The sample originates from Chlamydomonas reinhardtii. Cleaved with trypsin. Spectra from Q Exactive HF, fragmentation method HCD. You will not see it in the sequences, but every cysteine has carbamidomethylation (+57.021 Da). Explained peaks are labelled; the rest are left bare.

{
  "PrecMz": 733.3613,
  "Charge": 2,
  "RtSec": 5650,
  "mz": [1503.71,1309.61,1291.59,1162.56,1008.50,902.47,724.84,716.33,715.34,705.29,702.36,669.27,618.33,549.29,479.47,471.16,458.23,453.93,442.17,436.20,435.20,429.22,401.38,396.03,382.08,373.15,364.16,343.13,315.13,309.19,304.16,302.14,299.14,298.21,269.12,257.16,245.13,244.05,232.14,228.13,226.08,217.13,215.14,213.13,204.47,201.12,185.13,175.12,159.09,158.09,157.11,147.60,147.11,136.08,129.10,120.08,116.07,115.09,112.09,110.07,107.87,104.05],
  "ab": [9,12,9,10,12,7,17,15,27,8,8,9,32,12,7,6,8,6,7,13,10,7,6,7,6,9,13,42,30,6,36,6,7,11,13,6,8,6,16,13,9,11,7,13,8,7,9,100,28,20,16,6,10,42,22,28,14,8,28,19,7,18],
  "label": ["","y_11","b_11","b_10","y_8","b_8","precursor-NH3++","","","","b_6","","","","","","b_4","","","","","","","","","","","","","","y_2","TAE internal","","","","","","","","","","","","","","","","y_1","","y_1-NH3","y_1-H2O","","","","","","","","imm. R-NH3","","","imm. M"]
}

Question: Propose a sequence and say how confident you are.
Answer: {"RTAEMLLSMEER": "99%"}

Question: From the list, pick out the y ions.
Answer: y1, y2, y8 and y11.

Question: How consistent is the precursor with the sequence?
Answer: Since the calculated m/z is 733.3605, the error works out to +1.1 ppm.

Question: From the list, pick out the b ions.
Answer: b4, b6, b8, b10 and b11.

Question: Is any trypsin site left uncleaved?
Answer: The peptide has 1, after R1.